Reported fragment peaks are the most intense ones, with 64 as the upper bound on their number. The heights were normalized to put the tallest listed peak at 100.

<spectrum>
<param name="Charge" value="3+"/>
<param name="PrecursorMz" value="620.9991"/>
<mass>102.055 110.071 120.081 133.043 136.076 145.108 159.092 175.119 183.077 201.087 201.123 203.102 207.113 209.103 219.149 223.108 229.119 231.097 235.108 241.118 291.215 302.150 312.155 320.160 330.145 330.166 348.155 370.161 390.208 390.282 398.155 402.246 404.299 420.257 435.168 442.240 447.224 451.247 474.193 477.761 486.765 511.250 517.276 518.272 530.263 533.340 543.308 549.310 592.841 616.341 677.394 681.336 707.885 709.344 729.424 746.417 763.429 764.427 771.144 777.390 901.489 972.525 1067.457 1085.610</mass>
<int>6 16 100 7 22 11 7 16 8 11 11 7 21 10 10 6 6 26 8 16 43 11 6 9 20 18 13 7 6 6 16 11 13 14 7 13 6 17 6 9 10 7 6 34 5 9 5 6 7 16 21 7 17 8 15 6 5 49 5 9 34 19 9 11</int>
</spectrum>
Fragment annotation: 102.055 (imm(E)), 110.071 (imm(H)), 120.081 (imm(F)), 145.108 (cleaved tag), 183.077 (b(2)-H2O), 201.087 (b(2)), 201.123 (internal VT), 203.102 (internal TE-CO), 207.113 (internal SF-CO), 209.103 (internal AH), 229.119 (internal EV), 231.097 (internal TE), 235.108 (internal SF), 291.215 (y(1)), 312.155 (internal VTE-H2O), 320.160 (a(3)), 330.145 (b(3)-H2O), 330.166 (internal VTE), 348.155 (b(3)), 402.246 (y(2)-H2O), 420.257 (y(2)), 442.240 (y(7)-H2O^2), 447.224 (b(4)), 451.247 (y(7)^2), 477.761 (y(8)-H2O^2), 486.765 (y(8)^2), 530.263 (b(5)-H2O), 533.340 (y(3)), 543.308 (y(9)^2), 592.841 (y(10)^2), 677.394 (y(5)), 707.885 (y(12)^2), 746.417 (y(6)-H2O), 764.427 (y(6)), 901.489 (y(7)), 972.525 (y(8)), 1085.610 (y(9))
Putative peptide: (ac)-ASFVTEVLAHSGSLEK(itraq4) (confident)
Modified residues: acetylation on the N-terminus and an iTRAQ 4-plex tag on K16
Theoretical neutral mass: 1859.9751 Da
Intensity explained: 68%
Bond coverage: 12 of 15
Protein: Centromere/kinetochore protein zw10 homolog (Zw10, O54692)
Species: Mus musculus
Precursor neutral mass: 1859.975 Da

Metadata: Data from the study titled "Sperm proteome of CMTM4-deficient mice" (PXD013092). The origin of the sample is Mus musculus. Sample conditions: material: sperm; itraq mix: Cmtm4 knockout and wild type. The peptides come from proteins digested with trypsin. Analysis was carried out on Q Exactive.